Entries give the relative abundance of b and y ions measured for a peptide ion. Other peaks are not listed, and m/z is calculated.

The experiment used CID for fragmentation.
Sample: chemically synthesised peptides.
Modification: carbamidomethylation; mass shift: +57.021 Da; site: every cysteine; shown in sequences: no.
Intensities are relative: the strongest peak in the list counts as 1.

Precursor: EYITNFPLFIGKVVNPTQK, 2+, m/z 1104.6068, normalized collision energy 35
    376.219	0.02 (y3)
    473.272	0.14 (y4)
    485.788	0.01 (y9++)
    587.315	0.15 (y5)
    621.288	0.04 (b5)
    672.406	0.02 (y12++)
    686.383	0.10 (y6)
    720.932	0.12 (y13++)
    768.356	0.08 (b6)
    785.452	0.11 (y7)
    794.466	0.04 (y14++)
    811.453	0.02 (b14++)
    851.488	0.07 (y15++)
    865.409	0.02 (b7)
    868.475	0.02 (b15++)
    902.012	0.37 (y16++)
    913.547	0.07 (y8)
    917.001	0.04 (b16++)
    958.554	0.11 (y17++)
    967.525	0.03 (b17++)
    970.568	0.49 (y9)
    978.493	0.04 (b8)
    1031.554	0.09 (b18++)
    1083.652	0.30 (y10)
    1125.562	0.06 (b9)
    1230.720	0.14 (y11)
    1238.646	0.11 (b10)
    1295.667	0.03 (b11)
    1343.805	0.07 (y12)
    1423.762	0.08 (b12)
    1440.857	1.00 (y13)
    1522.830	0.06 (b13)
    1587.926	0.19 (y14)
    1621.899	0.16 (b14)
    1701.969	0.07 (y15)
    1735.942	0.23 (b15)
    1803.016	0.04 (y16)
    1934.042	0.01 (b17)

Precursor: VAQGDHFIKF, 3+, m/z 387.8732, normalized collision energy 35
    166.086	0.02 (y1)
    171.113	0.27 (b2)
    294.181	0.02 (y2)
    299.171	0.02 (b3)
    304.643	0.02 (b6++)
    346.200	0.05 (y5++)
    432.224	0.61 (y7++)
    496.253	1.00 (y8++)
    531.772	0.98 (y9++)
    554.334	0.02 (y4)

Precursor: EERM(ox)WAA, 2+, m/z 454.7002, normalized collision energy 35
    161.092	0.06 (y2)
    259.092	0.02 (b2)
    347.171	0.02 (y3)
    374.658	0.05 (b5++)
    410.176	1.00 (b6++)
    415.194	0.38 (b3)
    562.229	0.02 (b4)
    650.308	0.03 (y5)
    748.308	0.06 (b5)
    819.345	0.02 (b6)

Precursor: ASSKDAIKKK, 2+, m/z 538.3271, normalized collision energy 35
    245.119	0.02 (b5++)
    275.208	0.13 (y2)
    280.637	0.23 (b6++)
    294.216	0.03 (y5++)
    337.179	0.02 (b7++)
    374.203	0.11 (b4)
    403.303	0.27 (y3)
    415.777	0.09 (y7++)
    459.293	0.63 (y8++)
    465.274	1.00 (b9++)
    489.230	0.58 (b5)
    502.809	0.44 (y9++)
    516.387	0.30 (y4)
    560.267	0.10 (b6)
    587.424	0.35 (y5)
    673.352	0.49 (b7)
    702.451	0.50 (y6)
    801.446	0.50 (b8)
    830.546	0.07 (y7)
    917.578	0.05 (y8)
    929.541	0.59 (b9)

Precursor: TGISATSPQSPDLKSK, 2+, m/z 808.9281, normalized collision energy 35
    234.145	0.03 (y2)
    359.193	0.04 (b4)
    362.240	0.04 (y3)
    430.230	0.04 (b5)
    451.751	0.03 (y8++)
    475.324	0.19 (y4)
    500.277	0.06 (y9++)
    531.277	0.03 (b6)
    543.793	0.03 (y10++)
    590.351	0.03 (y5)
    594.317	0.02 (y11++)
    618.309	0.04 (b7)
    629.836	0.06 (y12++)
    673.352	0.37 (y13++)
    687.404	0.31 (y6)
    715.362	0.01 (b8)
    729.894	0.09 (y14++)
    735.875	0.03 (b15++)
    758.404	0.02 (y15++)
    774.436	0.17 (y7)
    843.421	0.04 (b9)
    902.494	0.03 (y8)
    930.453	0.08 (b10)
    999.547	1.00 (y9)
    1086.579	0.50 (y10)
    1142.532	0.17 (b12)
    1187.627	0.42 (y11)
    1255.616	0.07 (b13)
    1258.664	0.13 (y12)
    1345.696	0.10 (y13)
    1383.711	0.09 (b14)
    1470.743	0.02 (b15)

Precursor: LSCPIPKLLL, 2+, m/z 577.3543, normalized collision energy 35
    245.186	0.05 (y2)
    348.755	0.02 (y6++)
    358.270	0.02 (y3)
    361.154	0.19 (b3)
    398.723	0.01 (b7++)
    455.265	0.16 (b8++)
    458.207	0.05 (b4)
    477.296	1.00 (y8++)
    486.365	0.03 (y4)
    511.807	0.71 (b9++)
    520.812	0.21 (y9++)
    571.291	0.07 (b5)
    583.418	0.23 (y5)
    696.502	0.02 (y6)
    793.555	0.77 (y7)
    796.439	0.03 (b7)
    909.523	0.14 (b8)
    953.585	0.03 (y8)
    1022.607	0.18 (b9)
    1040.617	0.02 (y9)